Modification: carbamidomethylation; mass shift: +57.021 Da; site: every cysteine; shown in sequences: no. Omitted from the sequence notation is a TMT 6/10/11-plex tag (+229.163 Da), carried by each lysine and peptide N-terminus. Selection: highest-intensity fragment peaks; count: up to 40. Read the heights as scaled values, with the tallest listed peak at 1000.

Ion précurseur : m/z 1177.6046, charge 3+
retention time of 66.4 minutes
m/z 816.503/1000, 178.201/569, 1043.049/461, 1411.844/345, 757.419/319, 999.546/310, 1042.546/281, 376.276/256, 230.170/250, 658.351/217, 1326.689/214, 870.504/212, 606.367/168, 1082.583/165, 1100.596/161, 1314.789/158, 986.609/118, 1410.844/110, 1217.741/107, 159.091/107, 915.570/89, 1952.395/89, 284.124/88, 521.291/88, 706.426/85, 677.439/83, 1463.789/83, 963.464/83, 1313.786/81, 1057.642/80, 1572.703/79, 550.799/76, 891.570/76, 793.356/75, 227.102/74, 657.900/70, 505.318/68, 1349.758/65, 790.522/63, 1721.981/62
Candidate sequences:
- YQHVIETPEPGEWELSGYEAAVPITEK [confident]
Mods: only the fixed ones; Chemical formula: C156[13C]8H246N34[15N]2O50; Share of listed intensity explained: 58%; Backbone bonds with an ion: 15 of 26; From protein: Glucokinase regulatory protein (Gckr, Q91X44); Protein positions: 7-33; Neutral mass: 3529.792 Da
Labelled peaks:
m/z 816.503/1000 (y5), 178.201/569 (unassigned), 1043.049/461 (unassigned), 1411.844/345 (unassigned), 757.419/319 (b4), 999.546/310 (b6), 1042.546/281 (unassigned), 376.276/256 (y1), 230.170/250 (cleaved tag), 658.351/217 (b3), 1326.689/214 (b9), 870.504/212 (b5), 606.367/168 (y3), 1082.583/165 (b7-18), 1100.596/161 (b7), 1314.789/158 (unassigned), 986.609/118 (y7), 1410.844/110 (unassigned), 1217.741/107 (unassigned), 159.091/107 (imm(W)), 915.570/89 (y6), 1952.395/89 (unassigned), 284.124/88 (int EPG), 521.291/88 (b2), 706.426/85 (unassigned), 677.439/83 (unassigned), 1463.789/83 (unassigned), 963.464/83 (unassigned), 1313.786/81 (unassigned), 1057.642/80 (y8), 1572.703/79 (unassigned), 550.799/76 (b7^2), 891.570/76 (unassigned), 793.356/75 (unassigned), 227.102/74 (int PE), 657.900/70 (unassigned), 505.318/68 (y2), 1349.758/65 (y10), 790.522/63 (unassigned), 1721.981/62 (unassigned)

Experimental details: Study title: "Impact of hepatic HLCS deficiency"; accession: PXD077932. The sample was sourced from Mus musculus. Recorded for this sample: run type: fraction series; material: liver; genotype: Hlcs floxed; time: 24 h fasted; tmt mix: eGFP-injected control and iCre-injected Hlcs liver knockout; fraction: 13. The digestion used trypsin. The peptide ions were fragmented by HCD; the mass spectrometer was Orbitrap Fusion Lumos.